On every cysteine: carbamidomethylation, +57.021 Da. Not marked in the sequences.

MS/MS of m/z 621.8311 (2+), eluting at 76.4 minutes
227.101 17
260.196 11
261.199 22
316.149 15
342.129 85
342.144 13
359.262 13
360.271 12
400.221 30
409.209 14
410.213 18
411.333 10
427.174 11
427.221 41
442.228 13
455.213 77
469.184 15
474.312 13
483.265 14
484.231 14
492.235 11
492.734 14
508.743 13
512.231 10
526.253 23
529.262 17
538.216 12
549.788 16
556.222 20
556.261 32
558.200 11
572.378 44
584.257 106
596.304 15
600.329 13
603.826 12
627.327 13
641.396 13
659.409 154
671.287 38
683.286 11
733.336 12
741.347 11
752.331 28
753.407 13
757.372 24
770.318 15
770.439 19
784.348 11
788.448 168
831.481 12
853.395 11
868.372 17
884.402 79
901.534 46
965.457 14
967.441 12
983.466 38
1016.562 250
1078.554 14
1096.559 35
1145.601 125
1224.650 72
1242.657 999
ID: PEDIESVNVLK
Confidence: secure
Other possibilities: n/a
Modified residues: none
Precursor error: -2.2 ppm
Share of listed intensity explained: 80%
Backbone bonds with an ion: 9 of 10
Protein: SusC-like TonB-dependent receptor (Fjoh_0403, A5FMY7)
Position in protein: 219-229
Termini: one end was not made by the enzyme
Explained peaks:
  260.196 y2
  359.262 y3
  572.378 y5
  659.409 y6
  788.448 y7
  901.534 y8
  1016.562 y9
  1145.601 y10
  227.101 b2
  342.129 b3
  455.213 b4
  584.257 b5
  671.287 b6
  884.402 b8
  983.466 b9
  1096.559 b10
  641.396 y6-H2O
  770.439 y7-H2O
  965.457 b9-H2O
  1078.554 b10-H2O
  427.221 a4
  556.261 a5
  1242.657 precursor
  316.149 int. ESV
  400.221 int. SVNV

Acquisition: The sample was taken from Flavobacterium johnsoniae. Sample details: medium: CYE medium. Proteolysis: trypsin. Recorded on timsTOF Pro.